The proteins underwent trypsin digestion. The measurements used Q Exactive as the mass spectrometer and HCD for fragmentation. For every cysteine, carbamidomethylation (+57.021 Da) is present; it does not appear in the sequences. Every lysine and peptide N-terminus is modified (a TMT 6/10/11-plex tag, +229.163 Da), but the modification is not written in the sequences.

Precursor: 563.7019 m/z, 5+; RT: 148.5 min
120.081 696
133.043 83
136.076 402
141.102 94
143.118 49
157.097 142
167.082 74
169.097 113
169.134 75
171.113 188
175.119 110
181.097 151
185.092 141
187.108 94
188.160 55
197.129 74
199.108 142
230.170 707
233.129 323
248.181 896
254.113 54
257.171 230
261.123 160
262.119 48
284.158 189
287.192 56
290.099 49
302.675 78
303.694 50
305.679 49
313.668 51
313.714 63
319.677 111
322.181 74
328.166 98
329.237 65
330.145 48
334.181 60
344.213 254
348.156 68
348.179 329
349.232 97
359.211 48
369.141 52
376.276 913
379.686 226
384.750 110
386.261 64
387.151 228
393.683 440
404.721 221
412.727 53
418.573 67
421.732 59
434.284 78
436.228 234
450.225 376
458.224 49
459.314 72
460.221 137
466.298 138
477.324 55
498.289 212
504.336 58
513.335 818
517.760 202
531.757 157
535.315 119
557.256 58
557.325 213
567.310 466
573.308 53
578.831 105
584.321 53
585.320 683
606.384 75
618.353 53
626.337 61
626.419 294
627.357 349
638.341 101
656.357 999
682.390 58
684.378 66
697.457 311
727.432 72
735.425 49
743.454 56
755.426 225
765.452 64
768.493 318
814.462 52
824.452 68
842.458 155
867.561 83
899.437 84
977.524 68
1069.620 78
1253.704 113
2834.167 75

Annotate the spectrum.
y1 at 376.28, y2 at 513.34, y2^2+ at 257.17, y3 at 626.42, y3^2+ at 313.71, y4 at 697.46, y4^2+ at 349.23, y5 at 768.49, y5^2+ at 384.75, y6 at 867.56, y6^2+ at 434.28, y8 at 1069.62, y8^2+ at 535.32, y9^2+ at 578.83, y10 at 1253.70, y10^2+ at 627.36, y10^3+ at 418.57, y11^2+ at 684.38, b1 at 287.19, b2 at 344.21, b4 at 498.29, b5 at 585.32, b6 at 656.36, b7 at 755.43, b8 at 842.46, y10-18^2+ at 618.35, b5-18 at 567.31, b6-18 at 638.34, b8-18 at 824.45, a5 at 557.33, a7 at 727.43, a8 at 814.46, internal AV-28 at 143.12, internal SP-28 at 157.10, internal SP-18 at 167.08, internal VS-18 at 169.10, internal AV at 171.11, internal PT-18 at 181.10, internal SP at 185.09, internal VS at 187.11, internal PT at 199.11, internal PY-28 at 233.13, internal PY at 261.12, internal FN at 262.12, internal VSP at 284.16, internal SSD at 290.10, internal SPY-18 at 330.15, internal SPY at 348.16, internal PSSD at 387.15, internal PTFN at 460.22, internal PSSDVA at 557.26, immonium F at 120.08, immonium Y at 136.08, whole tag at 230.17

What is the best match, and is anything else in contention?
GGPGSAVSPYPTFNPSSDVAALHK [99%]